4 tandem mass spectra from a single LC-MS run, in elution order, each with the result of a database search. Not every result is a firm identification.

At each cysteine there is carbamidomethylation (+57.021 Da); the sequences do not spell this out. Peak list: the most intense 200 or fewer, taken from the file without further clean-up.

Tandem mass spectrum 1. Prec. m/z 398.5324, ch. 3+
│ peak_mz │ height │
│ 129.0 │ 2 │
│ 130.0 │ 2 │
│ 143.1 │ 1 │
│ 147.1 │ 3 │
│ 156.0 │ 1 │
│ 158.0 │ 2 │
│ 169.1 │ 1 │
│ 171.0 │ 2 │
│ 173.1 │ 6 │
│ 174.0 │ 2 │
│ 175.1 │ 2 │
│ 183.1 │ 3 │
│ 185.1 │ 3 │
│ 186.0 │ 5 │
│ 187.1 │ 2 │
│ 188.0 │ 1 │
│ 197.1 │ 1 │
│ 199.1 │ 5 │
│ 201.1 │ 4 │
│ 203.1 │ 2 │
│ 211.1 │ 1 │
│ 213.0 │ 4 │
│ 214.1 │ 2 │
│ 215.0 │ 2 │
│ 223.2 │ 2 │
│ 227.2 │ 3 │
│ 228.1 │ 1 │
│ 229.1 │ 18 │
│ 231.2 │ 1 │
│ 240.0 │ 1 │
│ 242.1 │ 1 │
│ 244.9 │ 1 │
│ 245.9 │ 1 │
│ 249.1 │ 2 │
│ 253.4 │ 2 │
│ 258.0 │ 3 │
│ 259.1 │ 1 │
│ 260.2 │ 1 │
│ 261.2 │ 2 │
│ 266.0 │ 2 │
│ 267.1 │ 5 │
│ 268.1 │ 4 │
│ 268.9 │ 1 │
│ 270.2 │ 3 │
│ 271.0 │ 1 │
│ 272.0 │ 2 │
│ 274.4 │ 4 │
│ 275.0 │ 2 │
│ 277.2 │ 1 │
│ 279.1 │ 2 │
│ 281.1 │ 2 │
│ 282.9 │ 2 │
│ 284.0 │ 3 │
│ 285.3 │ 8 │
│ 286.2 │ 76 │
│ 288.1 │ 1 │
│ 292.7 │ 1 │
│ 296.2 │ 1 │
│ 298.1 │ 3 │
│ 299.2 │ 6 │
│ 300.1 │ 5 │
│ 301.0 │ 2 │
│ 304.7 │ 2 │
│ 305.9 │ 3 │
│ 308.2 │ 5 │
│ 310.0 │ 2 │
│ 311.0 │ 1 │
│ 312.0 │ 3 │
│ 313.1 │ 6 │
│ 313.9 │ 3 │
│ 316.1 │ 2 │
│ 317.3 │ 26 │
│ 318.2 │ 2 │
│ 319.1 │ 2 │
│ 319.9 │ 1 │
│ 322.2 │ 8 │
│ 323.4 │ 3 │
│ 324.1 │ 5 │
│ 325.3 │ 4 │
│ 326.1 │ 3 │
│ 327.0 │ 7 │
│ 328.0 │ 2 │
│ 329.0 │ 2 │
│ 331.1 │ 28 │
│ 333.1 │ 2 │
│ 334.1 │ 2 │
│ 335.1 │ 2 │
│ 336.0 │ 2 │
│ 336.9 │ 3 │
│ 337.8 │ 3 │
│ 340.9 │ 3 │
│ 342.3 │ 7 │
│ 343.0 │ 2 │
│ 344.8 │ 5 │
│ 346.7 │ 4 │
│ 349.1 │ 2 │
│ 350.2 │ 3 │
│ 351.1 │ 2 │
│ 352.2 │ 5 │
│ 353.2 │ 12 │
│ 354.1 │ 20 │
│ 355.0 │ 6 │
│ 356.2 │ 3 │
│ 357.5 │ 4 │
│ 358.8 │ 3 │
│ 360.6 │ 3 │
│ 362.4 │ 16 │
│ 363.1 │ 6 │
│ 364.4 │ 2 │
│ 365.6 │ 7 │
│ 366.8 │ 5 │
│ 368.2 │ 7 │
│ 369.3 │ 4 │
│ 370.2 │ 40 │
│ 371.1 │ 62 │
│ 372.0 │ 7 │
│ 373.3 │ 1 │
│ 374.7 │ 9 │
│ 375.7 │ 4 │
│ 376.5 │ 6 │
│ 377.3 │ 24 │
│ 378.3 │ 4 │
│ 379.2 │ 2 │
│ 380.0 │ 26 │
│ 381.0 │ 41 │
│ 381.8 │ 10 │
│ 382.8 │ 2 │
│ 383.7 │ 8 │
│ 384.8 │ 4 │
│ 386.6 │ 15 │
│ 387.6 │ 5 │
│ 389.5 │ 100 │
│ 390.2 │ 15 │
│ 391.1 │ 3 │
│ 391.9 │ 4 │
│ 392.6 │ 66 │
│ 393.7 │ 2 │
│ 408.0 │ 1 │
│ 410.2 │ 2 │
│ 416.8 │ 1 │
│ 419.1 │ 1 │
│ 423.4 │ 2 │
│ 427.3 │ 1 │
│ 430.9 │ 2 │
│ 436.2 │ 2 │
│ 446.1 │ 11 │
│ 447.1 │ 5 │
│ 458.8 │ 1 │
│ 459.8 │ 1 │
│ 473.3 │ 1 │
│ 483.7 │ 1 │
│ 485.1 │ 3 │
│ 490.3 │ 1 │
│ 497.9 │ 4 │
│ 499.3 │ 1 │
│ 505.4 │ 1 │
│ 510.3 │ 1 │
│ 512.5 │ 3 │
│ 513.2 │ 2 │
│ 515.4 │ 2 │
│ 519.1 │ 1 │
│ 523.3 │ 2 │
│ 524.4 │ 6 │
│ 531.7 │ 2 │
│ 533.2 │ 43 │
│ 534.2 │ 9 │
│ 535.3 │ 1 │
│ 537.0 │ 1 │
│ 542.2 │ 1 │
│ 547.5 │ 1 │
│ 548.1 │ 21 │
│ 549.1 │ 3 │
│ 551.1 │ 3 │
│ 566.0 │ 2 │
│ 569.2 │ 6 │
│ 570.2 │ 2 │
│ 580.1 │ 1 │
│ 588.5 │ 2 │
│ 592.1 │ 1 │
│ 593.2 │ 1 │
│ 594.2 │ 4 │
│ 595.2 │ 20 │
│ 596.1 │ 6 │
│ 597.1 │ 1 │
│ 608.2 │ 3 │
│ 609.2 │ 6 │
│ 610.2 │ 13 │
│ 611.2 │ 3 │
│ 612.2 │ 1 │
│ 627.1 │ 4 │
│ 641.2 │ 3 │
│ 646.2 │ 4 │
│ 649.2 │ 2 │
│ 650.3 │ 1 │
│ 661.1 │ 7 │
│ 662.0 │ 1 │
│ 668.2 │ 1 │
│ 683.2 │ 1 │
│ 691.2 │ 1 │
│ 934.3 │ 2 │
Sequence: M[+15.9949]RDELSDALK [probable, 95%]
Calculated mass: 1192.5758 Da | Precursor mass error: -0.3 ppm | Taxon: Escherichia coli | Order taken from the database: M1-E4, D7-A8
Ion assignments: 147.1 = y1+, 286.2 = b2-H2O+, 331.1 = y3+ or b5++, 374.7 = b6++, 392.6 = prec-H2O+++, 446.1 = y4+, 533.2 = y5+, 534.2 = y5+ 13C, 548.1 = b4+, 549.1 = b4+ 13C, 646.2 = y6+, 661.1 = b5+, 662.0 = b5+ 13C, 934.3 = b8+

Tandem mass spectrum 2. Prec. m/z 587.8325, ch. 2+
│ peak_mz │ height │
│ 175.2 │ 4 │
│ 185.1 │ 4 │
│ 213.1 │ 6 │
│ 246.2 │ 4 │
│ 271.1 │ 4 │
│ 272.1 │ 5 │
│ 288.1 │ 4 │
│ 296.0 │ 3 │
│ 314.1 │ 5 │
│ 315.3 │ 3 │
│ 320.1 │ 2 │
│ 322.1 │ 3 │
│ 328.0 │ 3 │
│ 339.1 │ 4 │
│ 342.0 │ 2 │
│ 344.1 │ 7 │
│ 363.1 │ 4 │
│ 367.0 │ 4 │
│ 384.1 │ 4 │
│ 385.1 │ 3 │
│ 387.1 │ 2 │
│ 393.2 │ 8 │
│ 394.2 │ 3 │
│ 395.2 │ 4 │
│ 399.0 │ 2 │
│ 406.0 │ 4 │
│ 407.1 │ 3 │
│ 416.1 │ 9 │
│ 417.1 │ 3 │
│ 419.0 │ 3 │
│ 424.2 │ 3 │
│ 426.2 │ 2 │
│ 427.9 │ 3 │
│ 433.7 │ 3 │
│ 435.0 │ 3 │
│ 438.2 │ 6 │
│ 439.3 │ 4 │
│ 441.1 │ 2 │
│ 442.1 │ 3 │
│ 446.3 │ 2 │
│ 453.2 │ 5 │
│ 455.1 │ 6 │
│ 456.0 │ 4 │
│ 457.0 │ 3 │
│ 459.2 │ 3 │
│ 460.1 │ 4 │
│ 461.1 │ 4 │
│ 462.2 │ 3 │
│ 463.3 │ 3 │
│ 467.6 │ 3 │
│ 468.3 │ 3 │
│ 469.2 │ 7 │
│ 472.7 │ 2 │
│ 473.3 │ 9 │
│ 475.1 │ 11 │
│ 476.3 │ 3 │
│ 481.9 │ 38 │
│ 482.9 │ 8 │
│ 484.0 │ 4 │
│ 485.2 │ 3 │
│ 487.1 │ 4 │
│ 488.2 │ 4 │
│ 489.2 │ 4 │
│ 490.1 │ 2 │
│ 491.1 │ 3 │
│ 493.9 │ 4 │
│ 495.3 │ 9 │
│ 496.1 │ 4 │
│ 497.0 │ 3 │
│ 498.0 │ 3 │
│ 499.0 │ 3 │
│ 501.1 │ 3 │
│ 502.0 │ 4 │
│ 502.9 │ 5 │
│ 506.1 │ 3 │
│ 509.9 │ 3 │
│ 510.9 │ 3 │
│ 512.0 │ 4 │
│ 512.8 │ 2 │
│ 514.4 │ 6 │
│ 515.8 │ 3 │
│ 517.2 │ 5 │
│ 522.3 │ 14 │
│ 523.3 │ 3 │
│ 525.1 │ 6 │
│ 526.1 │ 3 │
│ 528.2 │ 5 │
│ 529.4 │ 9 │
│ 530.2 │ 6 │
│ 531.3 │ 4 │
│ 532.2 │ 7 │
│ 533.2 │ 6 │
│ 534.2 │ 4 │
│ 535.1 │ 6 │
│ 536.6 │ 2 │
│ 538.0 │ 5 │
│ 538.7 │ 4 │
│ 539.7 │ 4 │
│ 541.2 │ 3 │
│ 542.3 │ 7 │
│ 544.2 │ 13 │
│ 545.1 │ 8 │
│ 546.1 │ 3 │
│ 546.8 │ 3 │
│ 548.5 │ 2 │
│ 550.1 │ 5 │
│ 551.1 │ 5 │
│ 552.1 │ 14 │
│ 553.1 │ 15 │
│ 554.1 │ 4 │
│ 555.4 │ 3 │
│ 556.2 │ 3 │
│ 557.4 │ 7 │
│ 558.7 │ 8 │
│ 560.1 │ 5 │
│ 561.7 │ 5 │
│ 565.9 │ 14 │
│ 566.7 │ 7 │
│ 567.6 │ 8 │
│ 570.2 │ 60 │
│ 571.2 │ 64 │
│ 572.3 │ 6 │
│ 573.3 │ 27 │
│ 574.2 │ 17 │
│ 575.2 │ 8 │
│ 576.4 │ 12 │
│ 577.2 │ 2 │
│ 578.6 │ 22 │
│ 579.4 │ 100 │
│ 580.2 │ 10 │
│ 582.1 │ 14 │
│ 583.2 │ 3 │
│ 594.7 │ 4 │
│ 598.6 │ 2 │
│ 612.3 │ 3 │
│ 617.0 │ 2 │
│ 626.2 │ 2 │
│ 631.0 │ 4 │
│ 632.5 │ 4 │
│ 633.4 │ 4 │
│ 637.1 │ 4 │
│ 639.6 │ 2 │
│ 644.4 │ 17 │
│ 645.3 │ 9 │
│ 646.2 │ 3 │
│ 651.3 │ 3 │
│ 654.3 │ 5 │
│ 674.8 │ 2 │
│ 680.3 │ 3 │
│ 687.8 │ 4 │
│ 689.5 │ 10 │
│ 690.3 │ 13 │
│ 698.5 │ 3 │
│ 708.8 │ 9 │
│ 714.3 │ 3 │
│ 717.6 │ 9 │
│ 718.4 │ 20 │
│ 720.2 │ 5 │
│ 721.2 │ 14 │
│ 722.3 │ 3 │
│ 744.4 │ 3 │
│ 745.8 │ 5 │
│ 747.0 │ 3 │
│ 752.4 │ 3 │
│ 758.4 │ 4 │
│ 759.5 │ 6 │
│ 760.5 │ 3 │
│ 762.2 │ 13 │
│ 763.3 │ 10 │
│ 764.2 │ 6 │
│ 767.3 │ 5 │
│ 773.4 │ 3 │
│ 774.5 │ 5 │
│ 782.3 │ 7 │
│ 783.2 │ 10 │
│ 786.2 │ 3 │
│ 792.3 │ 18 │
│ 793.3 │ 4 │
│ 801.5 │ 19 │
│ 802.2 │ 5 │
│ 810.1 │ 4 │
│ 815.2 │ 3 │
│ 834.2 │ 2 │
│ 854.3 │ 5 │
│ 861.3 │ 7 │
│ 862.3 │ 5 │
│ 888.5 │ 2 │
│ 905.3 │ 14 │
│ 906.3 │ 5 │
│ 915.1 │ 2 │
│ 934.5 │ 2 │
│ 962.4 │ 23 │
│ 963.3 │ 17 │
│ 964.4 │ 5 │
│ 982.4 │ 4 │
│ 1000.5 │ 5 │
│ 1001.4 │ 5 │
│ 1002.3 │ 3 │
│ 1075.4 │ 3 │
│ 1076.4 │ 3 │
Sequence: VLTVW[+31.9898]QQLR [probable, 90%]
Calculated mass: 1173.6506 Da | Precursor mass error: -0.1 ppm | Taxon: Escherichia coli | Order taken from the database: V1-L2
Ion assignments: 213.1 = b2+, 288.1 = y2+, 314.1 = b3+, 416.1 = y3+, 417.1 = y3+ 13C, 481.9 = y7++, 544.2 = y4+, 578.6 = prec-H2O++, 762.2 = y5+, 962.4 = y7+, 963.3 = y7+ 13C, 1000.5 = b8+

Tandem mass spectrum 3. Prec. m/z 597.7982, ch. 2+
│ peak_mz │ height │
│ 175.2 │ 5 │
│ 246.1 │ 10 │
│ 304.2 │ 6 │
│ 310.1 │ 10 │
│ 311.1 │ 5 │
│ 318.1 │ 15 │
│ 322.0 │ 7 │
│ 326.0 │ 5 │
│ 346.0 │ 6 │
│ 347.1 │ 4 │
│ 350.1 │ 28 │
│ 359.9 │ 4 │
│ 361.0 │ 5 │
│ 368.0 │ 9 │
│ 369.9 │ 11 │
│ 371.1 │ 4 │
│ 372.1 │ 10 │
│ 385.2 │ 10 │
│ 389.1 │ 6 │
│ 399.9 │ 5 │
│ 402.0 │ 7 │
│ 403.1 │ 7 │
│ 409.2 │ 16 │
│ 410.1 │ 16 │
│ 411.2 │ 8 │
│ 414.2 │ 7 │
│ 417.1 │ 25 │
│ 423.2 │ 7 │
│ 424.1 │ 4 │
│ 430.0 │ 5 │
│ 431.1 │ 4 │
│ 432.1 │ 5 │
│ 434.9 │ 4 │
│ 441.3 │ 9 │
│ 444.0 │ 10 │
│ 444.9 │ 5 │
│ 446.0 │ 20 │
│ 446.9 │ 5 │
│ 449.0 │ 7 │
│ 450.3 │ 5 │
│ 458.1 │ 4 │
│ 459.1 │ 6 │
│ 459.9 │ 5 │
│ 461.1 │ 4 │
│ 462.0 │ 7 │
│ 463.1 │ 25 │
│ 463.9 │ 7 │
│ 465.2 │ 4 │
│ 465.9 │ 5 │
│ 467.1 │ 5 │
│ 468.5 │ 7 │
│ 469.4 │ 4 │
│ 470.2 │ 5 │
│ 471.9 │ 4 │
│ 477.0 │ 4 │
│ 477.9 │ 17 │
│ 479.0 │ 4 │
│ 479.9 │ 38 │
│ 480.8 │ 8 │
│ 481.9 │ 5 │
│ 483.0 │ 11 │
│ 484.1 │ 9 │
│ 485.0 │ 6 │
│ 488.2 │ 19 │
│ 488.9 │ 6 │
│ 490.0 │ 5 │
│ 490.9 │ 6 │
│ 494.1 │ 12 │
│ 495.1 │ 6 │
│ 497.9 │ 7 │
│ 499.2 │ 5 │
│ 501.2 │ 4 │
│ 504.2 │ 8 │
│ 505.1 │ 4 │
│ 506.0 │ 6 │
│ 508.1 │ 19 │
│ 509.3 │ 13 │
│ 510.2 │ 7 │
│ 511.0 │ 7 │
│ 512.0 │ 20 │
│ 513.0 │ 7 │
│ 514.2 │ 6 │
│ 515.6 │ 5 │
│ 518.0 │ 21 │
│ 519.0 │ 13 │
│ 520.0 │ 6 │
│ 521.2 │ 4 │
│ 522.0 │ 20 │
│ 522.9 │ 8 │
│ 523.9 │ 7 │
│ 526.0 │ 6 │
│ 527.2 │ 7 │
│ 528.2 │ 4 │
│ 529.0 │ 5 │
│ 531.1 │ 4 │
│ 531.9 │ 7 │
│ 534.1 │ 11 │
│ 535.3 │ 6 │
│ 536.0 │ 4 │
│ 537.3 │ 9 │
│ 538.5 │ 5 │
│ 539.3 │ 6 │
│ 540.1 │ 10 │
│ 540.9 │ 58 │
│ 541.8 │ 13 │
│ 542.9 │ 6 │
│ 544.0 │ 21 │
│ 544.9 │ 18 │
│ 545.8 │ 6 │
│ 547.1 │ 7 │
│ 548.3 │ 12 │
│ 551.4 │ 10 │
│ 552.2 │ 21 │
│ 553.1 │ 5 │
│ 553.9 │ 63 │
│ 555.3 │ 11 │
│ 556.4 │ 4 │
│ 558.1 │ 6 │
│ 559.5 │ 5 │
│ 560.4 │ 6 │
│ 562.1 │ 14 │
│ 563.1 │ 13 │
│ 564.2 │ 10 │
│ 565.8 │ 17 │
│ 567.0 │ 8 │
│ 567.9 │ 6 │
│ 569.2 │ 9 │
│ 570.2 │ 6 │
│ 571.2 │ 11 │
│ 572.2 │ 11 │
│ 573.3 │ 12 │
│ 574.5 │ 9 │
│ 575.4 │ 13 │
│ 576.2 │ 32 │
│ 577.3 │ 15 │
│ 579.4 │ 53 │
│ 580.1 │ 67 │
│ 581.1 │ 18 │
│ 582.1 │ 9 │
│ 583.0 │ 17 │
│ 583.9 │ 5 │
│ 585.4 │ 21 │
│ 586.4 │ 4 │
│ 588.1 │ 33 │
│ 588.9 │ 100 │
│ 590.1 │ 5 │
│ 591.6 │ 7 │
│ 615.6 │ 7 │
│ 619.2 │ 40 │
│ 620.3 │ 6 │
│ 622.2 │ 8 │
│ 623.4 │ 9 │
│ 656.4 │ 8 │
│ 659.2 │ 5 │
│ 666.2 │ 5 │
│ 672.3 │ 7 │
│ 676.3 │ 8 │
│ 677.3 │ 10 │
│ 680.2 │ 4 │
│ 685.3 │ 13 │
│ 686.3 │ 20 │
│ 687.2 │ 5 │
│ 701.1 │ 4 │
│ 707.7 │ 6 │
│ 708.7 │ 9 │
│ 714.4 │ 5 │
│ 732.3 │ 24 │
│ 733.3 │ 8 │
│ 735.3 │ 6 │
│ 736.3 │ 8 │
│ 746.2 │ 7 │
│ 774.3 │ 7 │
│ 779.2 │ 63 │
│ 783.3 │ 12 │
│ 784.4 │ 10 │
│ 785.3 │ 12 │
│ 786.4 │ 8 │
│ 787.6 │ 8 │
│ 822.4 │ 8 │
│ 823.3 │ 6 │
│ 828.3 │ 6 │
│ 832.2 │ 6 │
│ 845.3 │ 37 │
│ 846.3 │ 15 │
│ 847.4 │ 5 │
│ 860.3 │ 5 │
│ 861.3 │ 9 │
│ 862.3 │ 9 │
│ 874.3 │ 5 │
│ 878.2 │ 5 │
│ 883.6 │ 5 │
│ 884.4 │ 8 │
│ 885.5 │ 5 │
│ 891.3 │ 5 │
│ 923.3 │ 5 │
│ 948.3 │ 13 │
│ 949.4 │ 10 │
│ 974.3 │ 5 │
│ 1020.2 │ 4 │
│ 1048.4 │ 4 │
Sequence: YWLITN[+0.9840]GNGR [outside chance, 25%] or something unlisted [favoured, 75%]
Ion assignments: 310.1 = y6++, 322.0 = a2+, 346.0 = y3+, 350.1 = b2+, 403.1 = y4+, 463.1 = b3+, 463.9 = b3+ 13C, 518.0 = y5+, 548.3 = a4+, 576.2 = b4+, 577.3 = b4+ 13C, 588.9 = prec-H2O++, 619.2 = y6+, 620.3 = y6+ 13C, 659.2 = b5-H2O+, 677.3 = b5+, 732.3 = y7+, 733.3 = y7+ 13C, 774.3 = b6-H2O+, 845.3 = y8+, 846.3 = y8+ 13C

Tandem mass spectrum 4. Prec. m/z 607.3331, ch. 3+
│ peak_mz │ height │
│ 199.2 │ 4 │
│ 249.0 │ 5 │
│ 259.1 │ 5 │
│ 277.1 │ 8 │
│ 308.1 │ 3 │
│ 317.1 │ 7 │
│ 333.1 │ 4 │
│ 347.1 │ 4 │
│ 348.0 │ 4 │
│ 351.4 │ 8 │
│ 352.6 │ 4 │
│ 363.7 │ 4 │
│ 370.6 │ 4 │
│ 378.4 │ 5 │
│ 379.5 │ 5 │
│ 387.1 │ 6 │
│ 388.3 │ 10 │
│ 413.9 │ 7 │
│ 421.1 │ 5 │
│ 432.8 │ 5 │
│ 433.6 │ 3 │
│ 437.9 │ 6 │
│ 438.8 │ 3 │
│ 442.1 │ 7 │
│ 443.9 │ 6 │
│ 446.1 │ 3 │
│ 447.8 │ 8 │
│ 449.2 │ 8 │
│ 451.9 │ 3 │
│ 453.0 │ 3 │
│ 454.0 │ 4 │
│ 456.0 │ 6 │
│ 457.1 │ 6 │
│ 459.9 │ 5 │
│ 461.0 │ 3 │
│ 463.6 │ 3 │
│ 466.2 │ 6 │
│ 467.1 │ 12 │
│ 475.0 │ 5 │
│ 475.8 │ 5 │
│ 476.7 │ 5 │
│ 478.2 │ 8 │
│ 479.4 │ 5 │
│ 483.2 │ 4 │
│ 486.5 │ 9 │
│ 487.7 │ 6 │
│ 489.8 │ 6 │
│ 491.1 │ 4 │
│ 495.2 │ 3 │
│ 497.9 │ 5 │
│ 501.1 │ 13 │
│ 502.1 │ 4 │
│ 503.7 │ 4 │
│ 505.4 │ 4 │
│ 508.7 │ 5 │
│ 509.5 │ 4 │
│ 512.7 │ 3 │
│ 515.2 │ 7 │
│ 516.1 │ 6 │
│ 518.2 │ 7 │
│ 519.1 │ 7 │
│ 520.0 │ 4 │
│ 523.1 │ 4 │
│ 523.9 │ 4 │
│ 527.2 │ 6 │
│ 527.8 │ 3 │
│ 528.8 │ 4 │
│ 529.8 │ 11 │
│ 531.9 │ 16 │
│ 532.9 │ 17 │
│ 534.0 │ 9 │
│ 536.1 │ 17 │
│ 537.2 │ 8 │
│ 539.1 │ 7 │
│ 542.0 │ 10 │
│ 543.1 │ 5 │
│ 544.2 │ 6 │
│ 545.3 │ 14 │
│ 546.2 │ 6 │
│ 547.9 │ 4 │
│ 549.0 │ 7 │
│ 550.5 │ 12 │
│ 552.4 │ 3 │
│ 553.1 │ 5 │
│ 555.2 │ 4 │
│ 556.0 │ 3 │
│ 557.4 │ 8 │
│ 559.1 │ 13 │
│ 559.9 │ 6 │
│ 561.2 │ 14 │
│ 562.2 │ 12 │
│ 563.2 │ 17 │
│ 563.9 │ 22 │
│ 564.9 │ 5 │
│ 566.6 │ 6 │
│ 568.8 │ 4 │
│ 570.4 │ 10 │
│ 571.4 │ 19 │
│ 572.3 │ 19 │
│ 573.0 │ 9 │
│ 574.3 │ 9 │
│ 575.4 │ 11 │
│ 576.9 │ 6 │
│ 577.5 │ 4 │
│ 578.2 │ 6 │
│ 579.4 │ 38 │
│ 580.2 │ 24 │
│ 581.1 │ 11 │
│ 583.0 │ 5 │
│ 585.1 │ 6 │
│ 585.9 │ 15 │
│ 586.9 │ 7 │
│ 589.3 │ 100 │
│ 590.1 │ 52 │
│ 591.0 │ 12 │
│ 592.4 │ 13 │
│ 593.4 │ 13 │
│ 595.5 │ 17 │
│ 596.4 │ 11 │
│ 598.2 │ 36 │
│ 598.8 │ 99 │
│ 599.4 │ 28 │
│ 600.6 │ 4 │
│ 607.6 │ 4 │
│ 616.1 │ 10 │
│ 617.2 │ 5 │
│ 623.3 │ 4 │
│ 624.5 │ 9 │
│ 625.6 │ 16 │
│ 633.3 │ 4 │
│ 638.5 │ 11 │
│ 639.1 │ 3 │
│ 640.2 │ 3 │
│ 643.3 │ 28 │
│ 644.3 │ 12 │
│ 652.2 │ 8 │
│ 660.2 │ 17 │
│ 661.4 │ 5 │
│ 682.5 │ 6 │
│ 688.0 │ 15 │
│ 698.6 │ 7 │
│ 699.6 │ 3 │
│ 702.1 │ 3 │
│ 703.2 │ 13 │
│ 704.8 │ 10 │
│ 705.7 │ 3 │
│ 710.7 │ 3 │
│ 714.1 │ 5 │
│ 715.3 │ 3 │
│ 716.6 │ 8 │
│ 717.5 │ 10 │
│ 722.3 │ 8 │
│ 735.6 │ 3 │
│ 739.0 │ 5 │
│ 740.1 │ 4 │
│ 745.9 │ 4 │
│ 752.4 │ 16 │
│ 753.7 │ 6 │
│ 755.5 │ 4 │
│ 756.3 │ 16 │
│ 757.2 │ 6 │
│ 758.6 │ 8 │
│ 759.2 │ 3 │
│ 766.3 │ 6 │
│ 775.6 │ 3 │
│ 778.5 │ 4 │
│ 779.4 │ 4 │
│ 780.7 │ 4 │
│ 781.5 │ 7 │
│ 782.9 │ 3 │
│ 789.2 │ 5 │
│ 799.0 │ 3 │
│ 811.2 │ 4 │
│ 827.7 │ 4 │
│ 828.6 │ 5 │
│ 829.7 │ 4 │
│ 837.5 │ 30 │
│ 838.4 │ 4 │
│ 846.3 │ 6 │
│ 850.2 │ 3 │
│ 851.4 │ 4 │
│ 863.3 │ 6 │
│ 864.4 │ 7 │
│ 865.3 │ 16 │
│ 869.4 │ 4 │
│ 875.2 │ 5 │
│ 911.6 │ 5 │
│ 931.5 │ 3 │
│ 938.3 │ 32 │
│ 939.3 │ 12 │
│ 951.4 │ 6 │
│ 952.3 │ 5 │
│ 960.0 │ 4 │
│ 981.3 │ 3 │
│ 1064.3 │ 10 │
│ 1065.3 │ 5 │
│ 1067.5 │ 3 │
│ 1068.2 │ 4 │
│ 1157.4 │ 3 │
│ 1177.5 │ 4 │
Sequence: N[+0.9840]GATTVASTM[+15.9949]IIAALAGIK [probable, 95%]
Calculated mass: 1818.9761 Da | Precursor mass error: +0.8 ppm | Taxon: Escherichia coli | Order taken from the database: N1-T5, T9-M10, G17-I18
Ion assignments: 388.3 = y4+, 446.1 = b5+, 467.1 = b10-H2O++, 501.1 = y5+, 502.1 = y5+ 13C, 532.9 = b11++, 545.3 = b6+, 546.2 = b6+ 13C, 589.3 = b12++, 598.2 = b7-H2O+, 616.1 = b7+, 617.2 = b7+ 13C, 638.5 = y13++, 643.3 = y7+, 644.3 = y7+ 13C, 660.2 = b14++, 688.0 = y14++, 703.2 = b8+, 752.4 = b16++, 756.3 = y8+, 757.2 = y8+ 13C, 837.5 = b18++, 951.4 = b10+, 952.3 = b10+ 13C, 1064.3 = b11+, 1065.3 = b11+ 13C, 1177.5 = b12+

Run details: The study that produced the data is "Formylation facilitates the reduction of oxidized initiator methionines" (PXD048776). The sample analysed here came from Escherichia coli. The study asks how formylation or acetylation of initiator methionines affects their oxidation and their enzymatic reduction by methionine sulfoxide reductases. These two runs appear to be in vitro assays of a formylated MobB N-terminal substrate reduced by MsrA or by MsrB. Sample details: method: C18 nanoLC, Orbitrap Fusion Lumos, positive mode, DDA CID. Peptides were produced with trypsin as the protease. The spectra were recorded with CID fragmentation. The fragment scans are low resolution (about ±0.5 m/z).